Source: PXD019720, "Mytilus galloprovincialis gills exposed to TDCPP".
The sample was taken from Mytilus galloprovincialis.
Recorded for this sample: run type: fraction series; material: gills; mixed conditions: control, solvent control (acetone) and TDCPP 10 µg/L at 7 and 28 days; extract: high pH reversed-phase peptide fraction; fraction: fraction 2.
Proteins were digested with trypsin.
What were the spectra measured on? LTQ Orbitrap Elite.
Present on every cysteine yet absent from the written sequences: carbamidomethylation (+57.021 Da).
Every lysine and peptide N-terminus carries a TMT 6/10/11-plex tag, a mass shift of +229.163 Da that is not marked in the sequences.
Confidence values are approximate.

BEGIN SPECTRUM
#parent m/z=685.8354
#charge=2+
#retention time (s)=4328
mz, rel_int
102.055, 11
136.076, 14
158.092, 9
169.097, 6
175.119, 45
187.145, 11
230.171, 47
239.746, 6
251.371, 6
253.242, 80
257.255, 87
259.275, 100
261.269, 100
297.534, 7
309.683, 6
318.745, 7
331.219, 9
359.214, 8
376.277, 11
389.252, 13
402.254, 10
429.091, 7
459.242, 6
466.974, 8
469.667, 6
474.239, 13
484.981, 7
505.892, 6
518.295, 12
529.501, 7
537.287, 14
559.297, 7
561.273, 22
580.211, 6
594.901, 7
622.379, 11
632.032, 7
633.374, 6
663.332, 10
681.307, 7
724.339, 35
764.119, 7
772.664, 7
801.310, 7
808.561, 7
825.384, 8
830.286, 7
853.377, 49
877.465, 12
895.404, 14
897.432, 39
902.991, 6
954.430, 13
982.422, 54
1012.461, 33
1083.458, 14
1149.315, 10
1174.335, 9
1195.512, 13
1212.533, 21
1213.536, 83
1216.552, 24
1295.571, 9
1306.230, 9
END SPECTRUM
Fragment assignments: 175.119 y1+, 389.252 y3+, 518.295 y4+, 897.432 y7+, 1012.461 y8+, 359.214 b1+, 474.239 b2+, 561.273 b3+, 724.339 b4+, 853.377 b5+, 982.422 b6+, 158.092 y1-NH3+, 331.219 a1+, 825.384 a5+, 954.430 a6+, 102.055 E immonium, 136.076 Y immonium, 230.171 tag ion
Peptide: EDSYEETIR (confident, 99%)
Cleavages seen: 7 of 8